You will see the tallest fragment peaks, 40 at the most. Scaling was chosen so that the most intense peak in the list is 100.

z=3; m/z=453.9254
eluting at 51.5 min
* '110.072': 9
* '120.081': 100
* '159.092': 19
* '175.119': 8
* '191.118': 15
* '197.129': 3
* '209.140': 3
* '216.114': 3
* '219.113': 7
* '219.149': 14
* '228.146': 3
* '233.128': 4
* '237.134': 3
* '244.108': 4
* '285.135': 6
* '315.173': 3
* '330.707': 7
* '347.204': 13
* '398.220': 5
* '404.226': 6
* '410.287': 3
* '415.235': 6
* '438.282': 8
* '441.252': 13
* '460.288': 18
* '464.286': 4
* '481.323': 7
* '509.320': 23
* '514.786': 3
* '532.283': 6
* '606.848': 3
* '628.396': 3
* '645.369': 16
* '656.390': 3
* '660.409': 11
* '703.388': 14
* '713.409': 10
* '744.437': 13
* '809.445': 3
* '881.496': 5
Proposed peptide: FALFHVLQSAAR (good)
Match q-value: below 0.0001
Protein: Glycosyl transferase (FRAAL6633, Q0RBD0)
Protein positions: 328-339
Measured neutral mass: 1358.754 Da
Order not shown by the fragments: S9-A11
Ions assigned:
* '110.072': 9 "imm H"
* '120.081': 100 "imm F"
* '159.092': 19 "n/a"
* '175.119': 8 "y1"
* '191.118': 15 "a2"
* '197.129': 3 "n/a"
* '209.140': 3 "HV-CO internal"
* '216.114': 3 "n/a"
* '219.113': 7 "b2"
* '219.149': 14 "n/a"
* '228.146': 3 "y2-H2O"
* '233.128': 4 "n/a"
* '237.134': 3 "HV internal"
* '244.108': 4 "n/a"
* '285.135': 6 "FH internal"
* '315.173': 3 "n/a"
* '330.707': 7 "n/a"
* '347.204': 13 "n/a"
* '398.220': 5 "LFH internal"
* '404.226': 6 "y4"
* '410.287': 3 "n/a"
* '415.235': 6 "n/a"
* '438.282': 8 "n/a"
* '441.252': 13 "y8++"
* '460.288': 18 "n/a"
* '464.286': 4 "n/a"
* '481.323': 7 "n/a"
* '509.320': 23 "n/a"
* '514.786': 3 "y9++"
* '532.283': 6 "y5"
* '606.848': 3 "y11++"
* '628.396': 3 "n/a"
* '645.369': 16 "y6"
* '656.390': 3 "n/a"
* '660.409': 11 "n/a"
* '703.388': 14 "n/a"
* '713.409': 10 "n/a"
* '744.437': 13 "y7"
* '809.445': 3 "n/a"
* '881.496': 5 "y8"

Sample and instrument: In terms of species, the sample is from Frankia alni ACN14a. The sample: strain: ACN14a. The peptides result from digestion with trypsin. Run on Q Exactive.